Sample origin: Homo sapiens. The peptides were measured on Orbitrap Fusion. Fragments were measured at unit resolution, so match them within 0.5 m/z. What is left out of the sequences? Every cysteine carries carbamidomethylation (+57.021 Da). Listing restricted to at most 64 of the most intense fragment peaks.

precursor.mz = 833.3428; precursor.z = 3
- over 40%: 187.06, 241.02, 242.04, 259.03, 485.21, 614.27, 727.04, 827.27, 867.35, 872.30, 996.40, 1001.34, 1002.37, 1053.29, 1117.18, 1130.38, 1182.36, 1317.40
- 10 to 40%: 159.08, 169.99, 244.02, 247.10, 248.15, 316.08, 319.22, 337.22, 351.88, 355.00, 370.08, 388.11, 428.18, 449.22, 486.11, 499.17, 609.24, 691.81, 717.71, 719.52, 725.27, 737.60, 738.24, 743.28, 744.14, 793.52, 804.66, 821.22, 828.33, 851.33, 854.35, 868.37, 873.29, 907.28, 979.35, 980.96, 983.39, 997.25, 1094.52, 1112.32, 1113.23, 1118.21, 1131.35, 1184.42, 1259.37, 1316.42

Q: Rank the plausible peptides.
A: K[Label:13C(6)15N(2)]AEQGSEEEGEGEEEEEEGGESK[Label:13C(6)15N(2)]
Conf.: near certain

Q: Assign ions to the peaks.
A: y2 at 242.04; b3 at 337.22; b7^2 at 370.08; y4 at 428.18; y5 at 485.21; y5 M+1 at 486.11; b9^2 at 499.17; b6 at 609.24; y6 at 614.27; y7-H2O at 725.27; b7 at 738.24; y7 at 743.28; precursor-H2O^3 at 827.27; y8-H2O at 854.35; b8 at 867.35; b8 M+1 at 868.37; y8 at 872.30; b9-NH3 at 979.35; b9 at 996.40; b9 M+1 at 997.25; y9 at 1001.34; b10 at 1053.29; y10-H2O at 1112.32; y10 at 1130.38; y10 M+1 at 1131.35; b11 at 1182.36; y11 at 1259.37; y12 at 1316.42

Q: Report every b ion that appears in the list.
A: b3, b6, b7, b8, b9, b10 and b11.

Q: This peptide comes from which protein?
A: ATP-binding cassette sub-family F member 1 (ABCF1, Q8NE71), residues 223 to 245.

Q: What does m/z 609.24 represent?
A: m/z 609.24 represents b6, namely the first 6 residues (KAEQGS), charge 1+.

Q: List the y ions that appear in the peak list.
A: y2, y4, y5, y6, y7, y8, y9, y10, y11 and y12.